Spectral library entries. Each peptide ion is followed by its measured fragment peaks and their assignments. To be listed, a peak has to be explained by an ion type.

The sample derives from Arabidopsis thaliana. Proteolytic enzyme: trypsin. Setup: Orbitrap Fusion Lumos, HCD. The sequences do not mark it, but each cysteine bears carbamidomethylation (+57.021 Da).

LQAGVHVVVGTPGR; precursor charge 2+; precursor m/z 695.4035
m/z:110.071 | i:0.50 | label:imm(H)
m/z:175.119 | i:0.80 | label:y(1)
m/z:242.150 | i:0.29 | label:b(2)
m/z:461.265 | i:0.48 | label:y(9)^2
m/z:487.260 | i:0.37 | label:y(5)
m/z:586.330 | i:0.67 | label:y(6)
m/z:685.395 | i:1.00 | label:y(7)
m/z:784.473 | i:0.66 | label:y(8)
m/z:921.521 | i:0.78 | label:y(9)
m/z:1148.643 | i:0.55 | label:y(12)
Match probability: 0.99